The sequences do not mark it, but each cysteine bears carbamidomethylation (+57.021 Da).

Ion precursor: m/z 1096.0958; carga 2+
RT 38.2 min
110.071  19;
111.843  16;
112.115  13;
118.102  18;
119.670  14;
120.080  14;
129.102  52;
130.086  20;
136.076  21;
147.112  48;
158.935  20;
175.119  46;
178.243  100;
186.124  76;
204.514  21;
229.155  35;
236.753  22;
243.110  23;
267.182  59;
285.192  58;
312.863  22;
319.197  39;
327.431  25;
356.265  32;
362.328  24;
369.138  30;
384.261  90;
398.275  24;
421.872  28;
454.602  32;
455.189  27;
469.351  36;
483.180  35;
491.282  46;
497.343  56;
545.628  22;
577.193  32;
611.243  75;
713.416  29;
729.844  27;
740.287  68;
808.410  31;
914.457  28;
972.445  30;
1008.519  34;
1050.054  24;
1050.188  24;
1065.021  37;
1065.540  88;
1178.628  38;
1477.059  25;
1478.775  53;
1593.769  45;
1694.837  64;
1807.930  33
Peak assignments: {"y1": 147.112, "y3": 319.197, "y5": 491.282, "y8": 808.410, "y10": 1008.519, "y11": 1065.540, "y12": 1178.628, "y16": 1478.775, "y18": 1694.837, "y19": 1807.930, "b2": 186.124, "b3": 285.192, "b4": 384.261, "b5": 497.343, "b7": 713.416, "y1-H2O": 129.102, "y1-NH3": 130.086, "b3-H2O": 267.182, "a4": 356.265, "a5": 469.351}
Peptide call: GKVVITN(+0.98)GATAIGSLTTDTATAK
Confidence in the match: 98%
Mods: deamidation on N7
Elemental formula: C93H163N25O35
Error: +1.2 ppm
Intensity explained: 48%
Neutral mass: 2190.177 Da

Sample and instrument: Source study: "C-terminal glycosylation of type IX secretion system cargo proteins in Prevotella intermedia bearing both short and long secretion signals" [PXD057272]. The biological source of the sample is Prevotella intermedia ATCC 25611 = DSM 20706. Sample conditions: strain: ATCC 25611; medium: brain-heart infusion and tryptic soy broth with hemin, vitamin K and cysteine; time: 24 h growth. Proteins were subjected to digestion with trypsin. The peptides were measured on Orbitrap Fusion Lumos.